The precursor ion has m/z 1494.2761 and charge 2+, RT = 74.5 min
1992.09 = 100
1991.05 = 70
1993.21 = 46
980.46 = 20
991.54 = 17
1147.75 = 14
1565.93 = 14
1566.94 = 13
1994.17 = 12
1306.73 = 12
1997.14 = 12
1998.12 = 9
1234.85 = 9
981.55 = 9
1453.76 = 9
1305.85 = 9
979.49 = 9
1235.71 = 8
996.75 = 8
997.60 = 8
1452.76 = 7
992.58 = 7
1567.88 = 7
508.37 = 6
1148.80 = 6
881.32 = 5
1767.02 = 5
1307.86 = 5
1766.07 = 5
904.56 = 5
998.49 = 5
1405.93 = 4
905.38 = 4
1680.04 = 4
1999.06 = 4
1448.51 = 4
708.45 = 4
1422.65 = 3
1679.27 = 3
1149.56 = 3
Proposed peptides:
- VNTSYEFGVPQSILFASGVSPVTVTPYK (90%)
PTMs: none
Chemical formula: C139H211N31O42
Bonds covered: 12 of 27
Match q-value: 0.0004
Neutral mass: 2986.538 Da
Fragment matches:
- 508.37: y4
- 708.45: y6
- 881.32: b8-NH3
- 904.56: y8
- 979.49: b9-H2O
- 980.46: b9-NH3
- 981.55: b9-NH3 M+1
- 991.54: y9
- 992.58: y9 M+1
- 1147.75: y11
- 1148.80: y11 M+1
- 1234.85: y12
- 1235.71: y12 M+1
- 1305.85: y13
- 1405.93: b13-NH3
- 1422.65: b13
- 1452.76: y14
- 1565.93: y15
- 1566.94: y15 M+1
- 1679.27: y16
- 1766.07: y17
- 1767.02: y17 M+1
- 1991.05: y19
- 1992.09: y19 M+1
- 1997.14: b19
- 1998.12: b19 M+1

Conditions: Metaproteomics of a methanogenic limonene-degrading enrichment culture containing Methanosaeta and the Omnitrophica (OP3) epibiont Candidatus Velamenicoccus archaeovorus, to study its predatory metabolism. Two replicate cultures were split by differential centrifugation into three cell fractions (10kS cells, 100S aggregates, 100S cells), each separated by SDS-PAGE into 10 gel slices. Experimental condition: run type: fraction series; organism: Methanosaeta and Candidatus Velamenicoccus archaeovorus (enrichment culture); material: cells; medium: methanogenic medium with limonene as carbon source; extract: 10 000 S pellet (10kS cells); fraction: gel slice 02. Proteolytic enzyme: trypsin. Instrument: LTQ Orbitrap Velos; fragmentation: CID. Low-resolution MS/MS; allow 0.5 m/z on fragment masses.